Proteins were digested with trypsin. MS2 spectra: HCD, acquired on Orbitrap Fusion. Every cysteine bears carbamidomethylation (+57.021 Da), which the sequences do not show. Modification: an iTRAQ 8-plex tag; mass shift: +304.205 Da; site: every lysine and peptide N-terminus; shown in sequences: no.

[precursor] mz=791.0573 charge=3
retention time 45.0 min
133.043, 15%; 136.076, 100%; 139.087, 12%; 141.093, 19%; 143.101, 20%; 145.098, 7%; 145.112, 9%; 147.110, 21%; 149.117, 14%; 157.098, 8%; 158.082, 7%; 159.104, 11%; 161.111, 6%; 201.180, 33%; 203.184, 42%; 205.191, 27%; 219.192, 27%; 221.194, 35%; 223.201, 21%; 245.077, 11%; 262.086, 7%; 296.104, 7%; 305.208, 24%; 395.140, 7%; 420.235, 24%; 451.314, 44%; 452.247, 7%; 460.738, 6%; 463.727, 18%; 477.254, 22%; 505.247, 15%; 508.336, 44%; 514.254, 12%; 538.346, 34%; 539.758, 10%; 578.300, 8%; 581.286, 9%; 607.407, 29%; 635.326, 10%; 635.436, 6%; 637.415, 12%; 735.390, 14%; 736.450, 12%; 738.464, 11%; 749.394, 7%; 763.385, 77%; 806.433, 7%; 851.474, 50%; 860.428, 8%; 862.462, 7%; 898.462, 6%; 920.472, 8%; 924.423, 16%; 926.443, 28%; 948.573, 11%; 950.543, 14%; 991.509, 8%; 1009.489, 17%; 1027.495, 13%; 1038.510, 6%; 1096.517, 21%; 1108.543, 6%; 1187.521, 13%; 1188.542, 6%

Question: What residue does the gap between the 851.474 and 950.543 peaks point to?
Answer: Gap: 99.069 | Match: valine (V) | Residue mass: 99.068

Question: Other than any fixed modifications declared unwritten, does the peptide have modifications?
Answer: Yes. Mods: deamidation on N12.

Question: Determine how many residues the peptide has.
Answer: 16 residues in total.

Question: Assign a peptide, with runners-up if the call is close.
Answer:
- GDTGQYTCYAVN(+0.98)EVGK (0.99)

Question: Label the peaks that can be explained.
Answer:
| m/z | ion |
|---|---|
| 451.314 | y1 |
| 508.336 | y2 |
| 607.407 | y3 |
| 736.450 | y4 |
| 851.474 | y5 |
| 950.543 | y6 |
| 477.254 | b2 |
| 578.300 | b3 |
| 635.326 | b4 |
| 763.385 | b5 |
| 926.443 | b6 |
| 1027.495 | b7 |
| 1187.521 | b8 |
| 1009.489 | b7-H2O |
| 735.390 | a5 |
| 157.098 | int(VG) |
| 245.077 | int(N(+0.98)E) |
| 133.043 | C(cam) immonium |
| 136.076 | Y immonium |
| 305.208 | tag ion |

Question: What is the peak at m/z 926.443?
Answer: The signal at m/z 926.443 is annotated b6: the first 6 residues (GDTGQY), charge 1+.

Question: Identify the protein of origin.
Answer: Titin (A0A480SN35), residues 3685 to 3700 (not unique: other genes encoding it, 4).

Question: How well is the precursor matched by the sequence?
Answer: Theoretical m/z = 791.0614, thus error = -5.2 ppm.